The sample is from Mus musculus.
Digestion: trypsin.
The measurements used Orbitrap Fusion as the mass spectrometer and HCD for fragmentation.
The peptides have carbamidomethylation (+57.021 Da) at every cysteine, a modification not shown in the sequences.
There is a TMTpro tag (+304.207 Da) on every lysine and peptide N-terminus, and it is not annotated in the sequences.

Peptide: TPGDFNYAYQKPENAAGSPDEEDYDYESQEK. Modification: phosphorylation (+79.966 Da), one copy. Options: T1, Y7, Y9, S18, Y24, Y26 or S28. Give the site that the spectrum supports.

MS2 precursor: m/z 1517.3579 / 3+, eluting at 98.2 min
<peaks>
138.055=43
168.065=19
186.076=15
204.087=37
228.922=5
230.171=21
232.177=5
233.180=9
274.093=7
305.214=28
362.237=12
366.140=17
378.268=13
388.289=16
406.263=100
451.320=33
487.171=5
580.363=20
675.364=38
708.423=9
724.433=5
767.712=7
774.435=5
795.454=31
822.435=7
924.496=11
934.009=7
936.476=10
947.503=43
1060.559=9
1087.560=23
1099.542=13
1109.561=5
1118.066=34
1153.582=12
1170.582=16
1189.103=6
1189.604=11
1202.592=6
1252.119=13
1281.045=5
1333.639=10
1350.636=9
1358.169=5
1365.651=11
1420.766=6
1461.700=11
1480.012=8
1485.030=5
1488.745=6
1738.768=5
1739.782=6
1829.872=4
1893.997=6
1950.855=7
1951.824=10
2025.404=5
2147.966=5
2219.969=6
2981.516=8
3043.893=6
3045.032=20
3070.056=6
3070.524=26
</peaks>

S18, not Y24, is consistent with y8 at 1365.651, y11 at 1738.768 and y13 at 1950.855. Looking at y6 at 1087.560, y8 at 1365.651 and y13 at 1950.855, the match is with S18, not with Y26. On the basis of b11 2+ at 947.503, b9 at 1333.639 and b10 at 1461.700, the site that fits is S18, not Y9. Assigned site S18: TPGDFNYAYQKPENAAGS(ph)PDEEDYDYESQEK.

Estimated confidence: 0.99
What each peak is: 451.320 = y1, 580.363 = y2, 708.423 = y3, 795.454 = y4, 924.496 = y5, 1087.560 = y6, 1202.592 = y7, 1365.651 = y8, 1738.768 = y11, 1950.855 = y13, 406.263 = b1, 675.364 = b4, 822.435 = b5, 936.476 = b6, 1099.542 = b7, 1170.582 = b8, 1333.639 = b9, 1461.700 = b10, 1893.997 = b11, 947.503 = b11 2+, 1060.559 = b13 2+, 378.268 = a1, 724.433 = internal-YQK, 305.214 = intact tag, 1739.782 = y11 isotope